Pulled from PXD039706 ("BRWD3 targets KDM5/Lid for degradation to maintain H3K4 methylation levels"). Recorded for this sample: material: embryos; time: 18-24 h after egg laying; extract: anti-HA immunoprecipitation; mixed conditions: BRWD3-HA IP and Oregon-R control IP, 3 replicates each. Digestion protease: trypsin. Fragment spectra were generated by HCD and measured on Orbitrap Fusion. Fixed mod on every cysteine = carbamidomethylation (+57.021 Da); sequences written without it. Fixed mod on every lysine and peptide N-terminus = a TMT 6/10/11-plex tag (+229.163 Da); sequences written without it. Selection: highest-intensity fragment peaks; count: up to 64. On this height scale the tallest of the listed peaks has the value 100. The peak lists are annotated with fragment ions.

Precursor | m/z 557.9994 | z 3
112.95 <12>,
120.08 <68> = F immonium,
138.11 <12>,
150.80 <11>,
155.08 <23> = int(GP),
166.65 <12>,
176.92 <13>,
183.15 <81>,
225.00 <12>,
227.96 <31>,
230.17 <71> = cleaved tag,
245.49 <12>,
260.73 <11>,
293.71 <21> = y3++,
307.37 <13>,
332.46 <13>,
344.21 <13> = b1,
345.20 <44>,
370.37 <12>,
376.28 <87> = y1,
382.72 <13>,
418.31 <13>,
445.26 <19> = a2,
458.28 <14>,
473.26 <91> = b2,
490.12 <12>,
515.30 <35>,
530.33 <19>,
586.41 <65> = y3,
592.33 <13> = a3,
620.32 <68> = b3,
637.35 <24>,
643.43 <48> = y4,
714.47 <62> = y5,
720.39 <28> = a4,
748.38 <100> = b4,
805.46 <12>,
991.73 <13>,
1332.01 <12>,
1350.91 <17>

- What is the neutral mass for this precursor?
  1670.976 Da, obtained as 3 × (m/z − 1.00728).

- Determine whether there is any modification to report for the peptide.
  Nope.

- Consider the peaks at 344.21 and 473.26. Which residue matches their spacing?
  Observed 129.05, residue mass 129.04, matched to glutamate (E).

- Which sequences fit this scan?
  NEFQPIAGPIK 99%

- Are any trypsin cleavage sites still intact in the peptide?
  None were missed.

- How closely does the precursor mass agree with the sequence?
  Compared with the calculated m/z (557.9993), the error amounts to +0.1 ppm.

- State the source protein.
  Actin-interacting protein 1 (flr, Q9VU68), residues 102 to 112 (other genes whose proteins hold it: 1).